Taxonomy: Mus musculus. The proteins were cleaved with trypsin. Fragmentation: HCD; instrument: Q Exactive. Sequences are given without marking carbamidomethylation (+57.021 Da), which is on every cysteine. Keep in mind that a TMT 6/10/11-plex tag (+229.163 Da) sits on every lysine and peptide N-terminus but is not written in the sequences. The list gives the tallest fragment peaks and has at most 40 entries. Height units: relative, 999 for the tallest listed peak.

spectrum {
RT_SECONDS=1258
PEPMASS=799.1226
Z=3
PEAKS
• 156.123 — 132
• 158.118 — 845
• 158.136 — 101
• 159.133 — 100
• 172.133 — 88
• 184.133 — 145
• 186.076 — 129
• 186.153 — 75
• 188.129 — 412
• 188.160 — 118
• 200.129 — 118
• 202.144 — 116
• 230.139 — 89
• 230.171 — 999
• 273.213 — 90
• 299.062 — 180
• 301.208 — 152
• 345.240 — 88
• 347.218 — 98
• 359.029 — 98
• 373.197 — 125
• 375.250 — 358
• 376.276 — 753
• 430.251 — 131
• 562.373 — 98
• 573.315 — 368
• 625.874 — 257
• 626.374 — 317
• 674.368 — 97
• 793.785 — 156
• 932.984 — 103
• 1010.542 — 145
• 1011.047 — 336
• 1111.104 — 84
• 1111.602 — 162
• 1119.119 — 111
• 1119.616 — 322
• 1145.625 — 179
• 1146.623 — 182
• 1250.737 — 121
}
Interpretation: AENEKDATTEKN[Deamidated]K
Match confidence: uncertain, 60%
Other possibilities: something unlisted - uncertain, 40%
Observed mass: 2394.346 Da
Peaks accounted for:
| m/z | ion |
|---|---|
| 230.171 | cleaved tag |
| 273.213 | a(1)+ |
| 301.208 | b(1)+ |
| 376.276 | y(1)+ |
| 430.251 | b(2)+ |
| 573.315 | b(6)++ |
| 625.874 | y(7)++ |
| 626.374 | y(7)++ isotope |
| 1010.542 | b(12)++ |
| 1011.047 | b(12)++ isotope |
| 1145.625 | b(6)+ |
| 1146.623 | b(6)+ isotope |
| 1250.737 | y(7)+ |